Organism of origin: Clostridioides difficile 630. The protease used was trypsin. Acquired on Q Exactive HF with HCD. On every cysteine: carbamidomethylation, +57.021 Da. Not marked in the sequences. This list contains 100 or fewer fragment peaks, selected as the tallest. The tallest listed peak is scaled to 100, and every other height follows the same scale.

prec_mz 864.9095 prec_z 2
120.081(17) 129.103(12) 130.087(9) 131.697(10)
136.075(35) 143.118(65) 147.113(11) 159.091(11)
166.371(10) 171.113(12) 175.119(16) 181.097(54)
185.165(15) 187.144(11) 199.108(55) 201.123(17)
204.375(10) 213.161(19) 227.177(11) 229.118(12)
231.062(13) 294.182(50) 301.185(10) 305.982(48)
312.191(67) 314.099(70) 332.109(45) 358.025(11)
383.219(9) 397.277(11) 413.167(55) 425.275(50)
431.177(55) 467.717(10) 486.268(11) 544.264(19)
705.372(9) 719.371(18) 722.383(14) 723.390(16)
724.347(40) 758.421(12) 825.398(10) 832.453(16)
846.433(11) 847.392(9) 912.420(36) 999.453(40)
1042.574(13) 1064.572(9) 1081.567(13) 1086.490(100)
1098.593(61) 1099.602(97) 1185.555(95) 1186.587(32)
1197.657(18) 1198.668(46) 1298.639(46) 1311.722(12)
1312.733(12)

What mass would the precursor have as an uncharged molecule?
It comes to 1727.804 Da, via (m/z − 1.00728) × 2.

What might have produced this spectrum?
DDTVIVSSSTPMASYR - high, 99%

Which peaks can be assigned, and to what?
1086.490 (y10) | 1185.555 (y11) | 314.099 (b3-18) | 431.177 (b4) | 413.167 (b4-18) | 1298.639 (y12) | 332.109 (b3) | 724.347 (y6) | 999.453 (y9) | 912.420 (y8) | 136.075 (Y immonium) | 544.264 (b5) | 175.119 (y1) | 231.062 (b2) | 825.398 (y7)

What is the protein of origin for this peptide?
Thiosulfate sulfurtransferase (CD630_01210, Q18CL3), residues 224 to 239.

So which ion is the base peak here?
The annotation at m/z 1086.490 is y10, which stands for the last 10 residues (SSSTPMASYR), charge 1+.

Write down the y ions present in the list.
y1, y6, y7, y8, y9, y10, y11 and y12.